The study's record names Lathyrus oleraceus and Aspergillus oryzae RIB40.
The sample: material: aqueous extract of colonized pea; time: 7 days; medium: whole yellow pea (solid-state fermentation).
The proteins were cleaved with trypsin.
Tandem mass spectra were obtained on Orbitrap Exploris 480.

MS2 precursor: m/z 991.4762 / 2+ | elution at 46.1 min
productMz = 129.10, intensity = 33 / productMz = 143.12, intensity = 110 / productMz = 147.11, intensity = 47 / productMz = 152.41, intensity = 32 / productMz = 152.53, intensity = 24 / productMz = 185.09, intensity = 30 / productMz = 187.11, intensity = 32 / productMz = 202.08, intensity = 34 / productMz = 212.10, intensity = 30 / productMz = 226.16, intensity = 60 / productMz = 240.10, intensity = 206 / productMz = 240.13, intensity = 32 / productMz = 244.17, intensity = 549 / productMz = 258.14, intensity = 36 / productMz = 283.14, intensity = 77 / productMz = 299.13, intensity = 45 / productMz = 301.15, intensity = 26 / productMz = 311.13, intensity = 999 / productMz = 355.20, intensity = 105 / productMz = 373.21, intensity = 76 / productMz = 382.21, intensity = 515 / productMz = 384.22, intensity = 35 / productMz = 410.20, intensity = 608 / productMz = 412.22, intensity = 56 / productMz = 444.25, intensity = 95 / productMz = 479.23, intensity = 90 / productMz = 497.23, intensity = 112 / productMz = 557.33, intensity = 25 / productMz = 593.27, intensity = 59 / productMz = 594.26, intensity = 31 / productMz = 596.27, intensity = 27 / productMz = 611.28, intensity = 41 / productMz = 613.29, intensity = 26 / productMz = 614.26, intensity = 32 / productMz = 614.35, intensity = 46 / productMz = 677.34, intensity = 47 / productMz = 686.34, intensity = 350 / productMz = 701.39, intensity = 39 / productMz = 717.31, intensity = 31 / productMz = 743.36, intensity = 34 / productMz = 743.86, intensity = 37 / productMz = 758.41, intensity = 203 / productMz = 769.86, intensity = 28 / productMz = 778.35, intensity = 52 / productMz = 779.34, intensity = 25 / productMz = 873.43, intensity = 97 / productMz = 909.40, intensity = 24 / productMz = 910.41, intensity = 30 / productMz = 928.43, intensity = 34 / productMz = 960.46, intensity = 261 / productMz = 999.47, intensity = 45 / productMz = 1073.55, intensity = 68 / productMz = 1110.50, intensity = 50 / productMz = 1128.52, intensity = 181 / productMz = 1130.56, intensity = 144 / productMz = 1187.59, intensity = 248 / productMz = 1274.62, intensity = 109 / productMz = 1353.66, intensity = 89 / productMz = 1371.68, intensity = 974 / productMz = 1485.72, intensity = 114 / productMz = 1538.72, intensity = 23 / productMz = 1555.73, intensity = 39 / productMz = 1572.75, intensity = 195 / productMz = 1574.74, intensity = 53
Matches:
* (pyro)-QQAVSNPSGGLSDGSGLAEPK (very high)
PTMs: cyclisation to pyroglutamate on the N-terminus | Calculated monoisotopic mass: 1980.9389 Da | Error: -0.5 ppm | Bond coverage: 19 of 20 | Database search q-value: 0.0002 | From protein: glucan 1,4-alpha-glucosidase (AO090003000321, Q2ULP9) | Measured neutral mass: 1980.938 Da
Marked peaks:
129.10: y1-18
147.11: y1
185.09: int(PS)
187.11: int(VS)
202.08: int(SN)
212.10: a2
226.16: y2-18
240.10: b2
240.13: int(AVS-18)
244.17: y2
258.14: int(AVS)
283.14: a3
299.13: int(SNP)
301.15: int(VSN)
311.13: b3
355.20: y3-18
373.21: y3
382.21: a4
410.20: b4
412.22: int(PSGGL)
444.25: y4
479.23: b5-18
497.23: b5
557.33: y5
593.27: b6-18
611.28: b6
614.35: y6
677.34: y15-18^2+
686.34: y15^2+
701.39: y7
743.36: y16^2+
743.86: y16^2+ isotope
758.41: y8
873.43: y9
909.40: b10
960.46: y10
1073.55: y11
1130.56: y12
1187.59: y13
1274.62: y14
1353.66: y15-18
1371.68: y15
1485.72: y16
1538.72: b17
1555.73: y17-17
1572.75: y17